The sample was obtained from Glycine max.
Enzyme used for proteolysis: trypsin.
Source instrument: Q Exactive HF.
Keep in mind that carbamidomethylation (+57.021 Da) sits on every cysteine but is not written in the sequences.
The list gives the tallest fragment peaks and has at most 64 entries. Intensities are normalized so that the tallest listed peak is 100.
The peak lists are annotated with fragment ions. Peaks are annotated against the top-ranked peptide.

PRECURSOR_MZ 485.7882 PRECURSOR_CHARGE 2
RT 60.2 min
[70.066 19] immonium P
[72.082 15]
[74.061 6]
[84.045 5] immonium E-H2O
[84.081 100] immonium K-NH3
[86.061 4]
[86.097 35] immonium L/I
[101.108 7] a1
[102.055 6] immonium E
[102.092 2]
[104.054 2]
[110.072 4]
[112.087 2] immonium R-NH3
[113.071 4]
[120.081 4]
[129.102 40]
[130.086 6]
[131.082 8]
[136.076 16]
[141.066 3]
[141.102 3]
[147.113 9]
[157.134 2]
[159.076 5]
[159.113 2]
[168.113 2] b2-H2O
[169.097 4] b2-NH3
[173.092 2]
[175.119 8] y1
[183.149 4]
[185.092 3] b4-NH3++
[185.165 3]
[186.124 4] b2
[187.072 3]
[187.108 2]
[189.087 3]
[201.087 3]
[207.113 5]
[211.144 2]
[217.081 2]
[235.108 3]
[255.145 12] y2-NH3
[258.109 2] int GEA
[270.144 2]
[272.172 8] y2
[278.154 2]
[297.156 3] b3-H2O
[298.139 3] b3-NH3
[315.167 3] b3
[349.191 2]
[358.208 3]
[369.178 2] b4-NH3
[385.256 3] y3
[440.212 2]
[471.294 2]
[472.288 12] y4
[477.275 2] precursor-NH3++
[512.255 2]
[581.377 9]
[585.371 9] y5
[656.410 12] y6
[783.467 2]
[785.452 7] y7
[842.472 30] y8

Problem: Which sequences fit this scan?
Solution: KGEALSLPR
Assignment confidence: 0.99
Competing matches: -

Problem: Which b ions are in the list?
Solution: b2 and b3.

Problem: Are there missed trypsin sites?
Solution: The number of missed sites is 1: after K1.